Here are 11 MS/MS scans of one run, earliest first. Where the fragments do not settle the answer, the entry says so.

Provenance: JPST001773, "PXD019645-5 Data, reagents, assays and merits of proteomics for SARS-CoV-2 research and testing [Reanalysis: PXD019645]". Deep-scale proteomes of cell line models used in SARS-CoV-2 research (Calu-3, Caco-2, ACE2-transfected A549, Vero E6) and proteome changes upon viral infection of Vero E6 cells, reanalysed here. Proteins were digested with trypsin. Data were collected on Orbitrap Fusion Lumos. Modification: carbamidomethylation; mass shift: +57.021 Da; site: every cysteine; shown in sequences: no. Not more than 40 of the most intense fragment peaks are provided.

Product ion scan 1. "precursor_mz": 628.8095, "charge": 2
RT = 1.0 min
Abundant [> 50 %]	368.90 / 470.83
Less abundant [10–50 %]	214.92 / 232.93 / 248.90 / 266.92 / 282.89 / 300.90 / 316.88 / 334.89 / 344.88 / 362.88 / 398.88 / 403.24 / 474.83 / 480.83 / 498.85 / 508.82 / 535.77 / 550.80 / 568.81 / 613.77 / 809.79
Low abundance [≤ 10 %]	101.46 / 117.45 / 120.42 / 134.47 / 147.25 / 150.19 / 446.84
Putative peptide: unidentified

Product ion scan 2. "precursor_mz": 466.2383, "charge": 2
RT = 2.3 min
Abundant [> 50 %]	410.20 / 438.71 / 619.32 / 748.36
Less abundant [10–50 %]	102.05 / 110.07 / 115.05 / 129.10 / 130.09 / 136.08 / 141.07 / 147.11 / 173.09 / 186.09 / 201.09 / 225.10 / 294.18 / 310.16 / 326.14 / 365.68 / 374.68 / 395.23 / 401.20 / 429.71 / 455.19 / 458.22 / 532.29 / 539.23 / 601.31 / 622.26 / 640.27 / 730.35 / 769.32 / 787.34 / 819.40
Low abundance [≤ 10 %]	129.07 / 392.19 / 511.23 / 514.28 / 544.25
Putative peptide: unknown

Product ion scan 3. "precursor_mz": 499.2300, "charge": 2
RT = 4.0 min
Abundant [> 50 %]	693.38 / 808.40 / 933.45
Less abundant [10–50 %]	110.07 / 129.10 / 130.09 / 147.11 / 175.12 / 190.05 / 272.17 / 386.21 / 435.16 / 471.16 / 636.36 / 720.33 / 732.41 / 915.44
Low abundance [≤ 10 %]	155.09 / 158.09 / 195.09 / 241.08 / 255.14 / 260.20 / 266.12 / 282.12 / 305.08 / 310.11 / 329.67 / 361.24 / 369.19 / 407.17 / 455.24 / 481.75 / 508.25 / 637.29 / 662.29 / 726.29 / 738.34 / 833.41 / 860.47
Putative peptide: no reliable match
Some peaks fit a peptide that may have been co-isolated: HQELETLK (2+), giving 147.11 is y1; 260.20 is y2; 266.12 is b2; 361.24 is y3; 508.25 is b4; 637.29 is b5; 732.41 is y6; 738.34 is b6; 860.47 is y7

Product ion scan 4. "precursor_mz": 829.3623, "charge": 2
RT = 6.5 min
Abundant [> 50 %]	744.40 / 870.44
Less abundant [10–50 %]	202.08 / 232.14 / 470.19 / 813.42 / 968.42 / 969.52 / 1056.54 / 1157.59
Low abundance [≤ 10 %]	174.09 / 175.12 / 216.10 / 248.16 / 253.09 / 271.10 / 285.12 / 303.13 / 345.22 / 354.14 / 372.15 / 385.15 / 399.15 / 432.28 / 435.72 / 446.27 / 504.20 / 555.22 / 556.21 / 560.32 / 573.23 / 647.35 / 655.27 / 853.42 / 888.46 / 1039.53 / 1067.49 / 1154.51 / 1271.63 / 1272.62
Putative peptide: no peptide assigned

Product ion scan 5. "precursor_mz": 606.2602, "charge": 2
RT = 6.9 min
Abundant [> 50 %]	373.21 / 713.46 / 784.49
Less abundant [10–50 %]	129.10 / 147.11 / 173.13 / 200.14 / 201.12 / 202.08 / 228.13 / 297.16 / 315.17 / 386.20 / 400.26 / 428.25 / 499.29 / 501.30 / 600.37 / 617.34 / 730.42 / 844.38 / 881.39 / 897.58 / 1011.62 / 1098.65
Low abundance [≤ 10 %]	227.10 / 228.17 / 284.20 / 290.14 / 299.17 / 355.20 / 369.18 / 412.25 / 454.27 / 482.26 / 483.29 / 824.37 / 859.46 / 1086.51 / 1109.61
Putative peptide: DSQGNCFIDR
Estimated confidence: 65%
Other candidates: none close
Peak assignments: 290.14 is y2; 824.37 is y6; 881.39 is y7; 386.20 is y3-NH3

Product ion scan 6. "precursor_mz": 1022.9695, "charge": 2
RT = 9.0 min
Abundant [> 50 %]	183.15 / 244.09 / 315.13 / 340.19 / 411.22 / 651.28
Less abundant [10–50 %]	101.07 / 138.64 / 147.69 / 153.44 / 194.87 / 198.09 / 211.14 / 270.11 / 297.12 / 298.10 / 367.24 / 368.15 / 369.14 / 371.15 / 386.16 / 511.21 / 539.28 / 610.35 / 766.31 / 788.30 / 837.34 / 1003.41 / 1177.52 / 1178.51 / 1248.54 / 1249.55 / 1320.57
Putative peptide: no reliable match

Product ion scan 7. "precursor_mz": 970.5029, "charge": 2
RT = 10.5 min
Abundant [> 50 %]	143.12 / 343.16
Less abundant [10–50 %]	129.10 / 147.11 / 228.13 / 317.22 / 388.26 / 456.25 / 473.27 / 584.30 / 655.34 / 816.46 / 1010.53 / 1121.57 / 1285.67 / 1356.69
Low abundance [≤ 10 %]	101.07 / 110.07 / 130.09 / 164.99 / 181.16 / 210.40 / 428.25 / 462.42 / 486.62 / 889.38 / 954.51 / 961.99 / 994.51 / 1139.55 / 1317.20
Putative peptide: unidentified

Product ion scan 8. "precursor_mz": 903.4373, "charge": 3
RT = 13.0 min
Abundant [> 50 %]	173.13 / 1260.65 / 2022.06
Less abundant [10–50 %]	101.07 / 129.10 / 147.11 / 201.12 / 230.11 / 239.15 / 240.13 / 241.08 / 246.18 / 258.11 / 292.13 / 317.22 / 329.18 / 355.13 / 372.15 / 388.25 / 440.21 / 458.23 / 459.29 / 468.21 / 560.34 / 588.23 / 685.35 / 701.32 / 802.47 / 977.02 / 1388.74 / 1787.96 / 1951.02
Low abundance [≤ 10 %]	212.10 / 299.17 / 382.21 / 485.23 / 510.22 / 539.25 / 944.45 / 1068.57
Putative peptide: not identified

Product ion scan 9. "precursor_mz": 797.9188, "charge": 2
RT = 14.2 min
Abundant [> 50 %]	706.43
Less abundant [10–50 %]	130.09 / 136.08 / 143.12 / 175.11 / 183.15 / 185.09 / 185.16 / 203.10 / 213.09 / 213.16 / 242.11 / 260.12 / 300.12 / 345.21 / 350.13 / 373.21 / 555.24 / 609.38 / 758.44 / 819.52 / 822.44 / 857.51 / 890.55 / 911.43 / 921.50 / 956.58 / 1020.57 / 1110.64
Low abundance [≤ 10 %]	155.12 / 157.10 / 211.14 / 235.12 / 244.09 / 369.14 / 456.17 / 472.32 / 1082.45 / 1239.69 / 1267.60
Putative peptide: unknown

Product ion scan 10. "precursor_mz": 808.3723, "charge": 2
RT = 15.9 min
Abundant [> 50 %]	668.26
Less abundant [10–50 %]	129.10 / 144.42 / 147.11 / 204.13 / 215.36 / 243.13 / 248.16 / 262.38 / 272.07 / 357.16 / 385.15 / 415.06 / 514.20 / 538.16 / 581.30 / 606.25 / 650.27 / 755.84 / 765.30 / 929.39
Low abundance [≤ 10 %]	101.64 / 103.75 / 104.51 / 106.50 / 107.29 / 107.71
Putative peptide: no confident match

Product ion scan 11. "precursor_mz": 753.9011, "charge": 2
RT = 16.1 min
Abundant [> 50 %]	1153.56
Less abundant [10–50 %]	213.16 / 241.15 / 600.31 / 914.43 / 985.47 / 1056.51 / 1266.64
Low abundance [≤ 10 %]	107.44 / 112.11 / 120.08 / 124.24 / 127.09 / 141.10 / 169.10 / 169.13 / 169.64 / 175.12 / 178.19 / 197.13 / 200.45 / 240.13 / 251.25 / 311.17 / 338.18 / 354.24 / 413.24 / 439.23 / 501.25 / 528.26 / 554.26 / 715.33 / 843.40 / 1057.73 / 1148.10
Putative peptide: not identified